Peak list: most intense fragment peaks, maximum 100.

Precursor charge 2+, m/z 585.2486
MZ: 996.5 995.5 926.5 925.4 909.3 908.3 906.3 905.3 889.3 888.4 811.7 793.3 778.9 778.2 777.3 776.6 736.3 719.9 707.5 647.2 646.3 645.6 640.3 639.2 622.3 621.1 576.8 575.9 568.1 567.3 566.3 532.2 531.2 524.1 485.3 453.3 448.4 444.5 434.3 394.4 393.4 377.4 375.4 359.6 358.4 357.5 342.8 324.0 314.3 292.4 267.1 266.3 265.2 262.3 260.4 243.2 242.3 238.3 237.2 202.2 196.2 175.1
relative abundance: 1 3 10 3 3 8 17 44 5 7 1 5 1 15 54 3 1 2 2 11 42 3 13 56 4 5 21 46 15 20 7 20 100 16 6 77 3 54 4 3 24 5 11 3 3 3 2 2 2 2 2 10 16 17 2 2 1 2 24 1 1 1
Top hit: TYQMDPGN[Deamidated]SR
Confidence: near certain
Modifications: deamidation on N8; Explained intensity: 75%; Bond coverage: 8 of 9; Taxon: Synechocystis sp.; Residues the ladder does not order: T1-Y2
Fragment assignments:
- 175.1: y1+
- 237.2: a2+
- 262.3: y2+
- 265.2: b2+
- 393.4: b3+
- 394.4: b3+ isotope
- 434.3: y4+
- 453.3: y8++
- 524.1: b4+
- 531.2: y5+
- 532.2: y5+ isotope
- 575.9: prec-H2O++
- 621.1: b5-H2O+
- 639.2: b5+
- 640.3: b5+ isotope
- 646.3: y6+
- 647.2: y6+ isotope
- 736.3: b6+
- 777.3: y7+
- 778.2: y7+ isotope
- 793.3: b7+
- 888.4: y8-NH3+
- 889.3: y8-NH3+ isotope
- 905.3: y8+
- 906.3: y8+ isotope
- 908.3: b8+
- 909.3: b8+ isotope
- 995.5: b9+
- 996.5: b9+ isotope

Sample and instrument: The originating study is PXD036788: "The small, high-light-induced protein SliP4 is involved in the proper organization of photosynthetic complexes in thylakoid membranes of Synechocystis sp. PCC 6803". Biological source: Synechocystis sp. PCC 6803. enzyme=trypsin. The measurements were made on LTQ Orbitrap Velos. Fragments were measured at unit resolution, so match them within 0.5 m/z.